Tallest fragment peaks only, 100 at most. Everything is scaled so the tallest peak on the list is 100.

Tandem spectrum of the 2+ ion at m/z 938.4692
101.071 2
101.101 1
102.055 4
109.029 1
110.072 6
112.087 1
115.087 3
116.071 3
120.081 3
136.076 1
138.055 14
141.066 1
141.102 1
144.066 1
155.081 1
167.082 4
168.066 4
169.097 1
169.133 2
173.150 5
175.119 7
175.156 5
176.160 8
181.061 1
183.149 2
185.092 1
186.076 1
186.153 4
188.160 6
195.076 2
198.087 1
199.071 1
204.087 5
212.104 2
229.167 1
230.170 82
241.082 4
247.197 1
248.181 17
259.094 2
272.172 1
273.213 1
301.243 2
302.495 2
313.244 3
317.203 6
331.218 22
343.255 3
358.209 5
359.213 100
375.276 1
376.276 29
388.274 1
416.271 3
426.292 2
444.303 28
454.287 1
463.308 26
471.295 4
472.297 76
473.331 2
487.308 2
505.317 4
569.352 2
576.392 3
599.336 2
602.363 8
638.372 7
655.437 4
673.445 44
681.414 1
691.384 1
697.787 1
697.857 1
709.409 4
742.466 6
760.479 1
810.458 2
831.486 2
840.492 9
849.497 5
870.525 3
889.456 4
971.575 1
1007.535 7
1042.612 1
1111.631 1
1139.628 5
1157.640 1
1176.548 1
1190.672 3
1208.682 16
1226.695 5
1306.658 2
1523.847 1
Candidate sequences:
1. [TMT6plex]-EIPS[Phospho]ATQS[Phospho]PISK[TMT6plex] - near certain
Error: +2.2 ppm; Matched intensity: 65%; From protein: Myb-binding protein 1A (MYBBP1A, Q9BQG0); Location: 1156-1167; Neutral mass: 1874.924 Da
Fragment annotation:
m/z 101.071: immonium Q
m/z 102.055: immonium E
m/z 230.170: cleaved tag
m/z 331.218: a1
m/z 359.213: b1
m/z 376.276: y1
m/z 444.303: a2
m/z 454.287: b2-18
m/z 463.308: y2
m/z 472.297: b2
m/z 569.352: b3
m/z 576.392: y3
m/z 638.372: b4-98
m/z 655.437: y4-18
m/z 673.445: y4
m/z 709.409: b5-98
m/z 742.466: y5-98
m/z 810.458: b6-98
m/z 870.525: y6-98
m/z 971.575: y7-98
m/z 1042.612: y8-98
m/z 1306.658: y10-98

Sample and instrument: This one is from Homo sapiens. Conditions of this sample: strain: MCF-7; material: cells; mixed conditions: estrogen; estrogen plus rapamycin. The data come from Q Exactive.